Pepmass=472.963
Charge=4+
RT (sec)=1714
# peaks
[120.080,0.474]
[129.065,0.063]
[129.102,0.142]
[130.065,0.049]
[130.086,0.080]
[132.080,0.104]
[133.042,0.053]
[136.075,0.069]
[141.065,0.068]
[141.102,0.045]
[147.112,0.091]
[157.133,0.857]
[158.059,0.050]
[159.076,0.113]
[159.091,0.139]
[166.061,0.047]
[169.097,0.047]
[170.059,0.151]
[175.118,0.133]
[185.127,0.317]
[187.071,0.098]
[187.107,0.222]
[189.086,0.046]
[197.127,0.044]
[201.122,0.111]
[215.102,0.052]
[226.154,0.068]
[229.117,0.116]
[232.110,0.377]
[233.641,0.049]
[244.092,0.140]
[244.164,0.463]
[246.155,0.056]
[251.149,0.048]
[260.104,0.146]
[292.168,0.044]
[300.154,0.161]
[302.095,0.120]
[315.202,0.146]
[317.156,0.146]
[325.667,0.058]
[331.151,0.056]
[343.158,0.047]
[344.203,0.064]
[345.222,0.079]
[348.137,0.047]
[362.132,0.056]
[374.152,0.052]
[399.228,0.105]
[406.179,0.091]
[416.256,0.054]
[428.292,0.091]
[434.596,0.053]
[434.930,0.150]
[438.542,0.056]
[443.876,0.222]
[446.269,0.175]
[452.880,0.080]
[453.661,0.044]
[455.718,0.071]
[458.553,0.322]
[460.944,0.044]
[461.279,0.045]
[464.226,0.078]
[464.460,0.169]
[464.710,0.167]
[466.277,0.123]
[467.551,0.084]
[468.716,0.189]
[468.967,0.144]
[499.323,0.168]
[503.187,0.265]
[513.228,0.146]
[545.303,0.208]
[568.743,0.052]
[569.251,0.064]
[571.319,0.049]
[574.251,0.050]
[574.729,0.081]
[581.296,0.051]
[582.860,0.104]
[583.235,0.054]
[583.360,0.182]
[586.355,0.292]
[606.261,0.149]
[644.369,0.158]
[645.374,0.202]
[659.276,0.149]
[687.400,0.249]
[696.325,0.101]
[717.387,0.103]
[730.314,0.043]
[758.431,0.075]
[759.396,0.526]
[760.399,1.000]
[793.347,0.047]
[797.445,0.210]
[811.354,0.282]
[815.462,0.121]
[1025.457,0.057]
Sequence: WKDTFGEDVDDDYRK
Confidence: confident, 99%
PTMs: none
Monoisotopic mass: 1887.8275 Da
Intensity explained: 17%
Cleavages seen: 9 of 14
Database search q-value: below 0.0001
From protein: Mitotic checkpoint serine/threonine-protein kinase bub-1 (bub-1, Q21776)
Location: 229-243
Taxon: Caenorhabditis elegans
Precursor neutral mass: 1887.823 Da
Order taken from the database: W1-D3, T4-F5, G6-E7, Y13-R14
Marked peaks: 147.112 = y(1) +K; 466.277 = y(3) +YR; 233.641 = y(3)²⁺; 581.296 = y(4) +D; 696.325 = y(5) +D; 811.354 = y(6) +D; 406.179 = y(6)²⁺; 455.718 = y(7)²⁺ +V; 1025.457 = y(8) +D; 513.228 = y(8)²⁺; 606.261 = y(10)²⁺ +GE; 730.314 = y(12)²⁺ +TF; 129.102 = y(1)-H2O; 130.086 = y(1)-NH3; 793.347 = y(6)-H2O; 568.743 = y(9)-H2O²⁺; 331.151 = b(5)-NH3²⁺; 120.080 = F immonium; 136.075 = Y immonium; 159.091 = W immonium

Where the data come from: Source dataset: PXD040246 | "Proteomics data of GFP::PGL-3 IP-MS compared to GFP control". organism=Caenorhabditis elegans. Proteins were digested with trypsin. Which instrument and fragmentation? Orbitrap Exploris 480 and HCD.